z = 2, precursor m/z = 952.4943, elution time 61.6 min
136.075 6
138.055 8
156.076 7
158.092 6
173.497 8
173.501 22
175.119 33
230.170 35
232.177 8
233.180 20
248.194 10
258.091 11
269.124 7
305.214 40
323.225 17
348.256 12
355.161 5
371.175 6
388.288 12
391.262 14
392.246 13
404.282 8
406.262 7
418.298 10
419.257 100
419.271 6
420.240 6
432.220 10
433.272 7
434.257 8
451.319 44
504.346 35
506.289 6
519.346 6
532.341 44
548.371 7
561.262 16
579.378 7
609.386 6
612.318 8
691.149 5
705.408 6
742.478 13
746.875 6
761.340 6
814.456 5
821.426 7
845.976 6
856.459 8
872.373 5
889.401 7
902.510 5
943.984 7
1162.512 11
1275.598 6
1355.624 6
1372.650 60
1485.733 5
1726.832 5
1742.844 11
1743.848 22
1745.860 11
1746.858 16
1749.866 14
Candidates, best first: {"[+304.2071]-NIPIC[+57.0215]LQAEEQER": "99%"}
PTMs: a TMTpro tag on the N-terminus and carbamidomethylation on C5
Molecular formula: C74[13C]7H135N21[15N]2O27S
Precursor mass error: -2.8 ppm
Explained intensity: 50%
From protein: Glutamate receptor interacting protein 1 (Grip1, A0A8I6GEA5)
Position in protein: 7-19
Order not shown by the fragments: A8-E9, Q11-E12
Assignments: 158.092 [y1-17] | 175.119 [y1] | 305.214 [cleaved tag] | 371.175 [int(PIC[+57.0215])] | 391.262 [a1] | 419.257 [b1] | 432.220 [y3] | 504.346 [a2] | 532.341 [b2] | 561.262 [y4] | 612.318 [int(PIC[+57.0215]LQ)] | 742.478 [b4] | 761.340 [y6] | 872.373 [y7-17] | 889.401 [y7] | 902.510 [b5] | 943.984 [p-17(2+)] | 1162.512 [y9] | 1275.598 [y10] | 1355.624 [y11-17] | 1372.650 [y11] | 1485.733 [y12]

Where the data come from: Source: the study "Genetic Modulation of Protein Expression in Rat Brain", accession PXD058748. The sample is from Rattus norvegicus. Proteins were digested with trypsin. The instrument was Orbitrap Fusion, and the fragmentation method was HCD.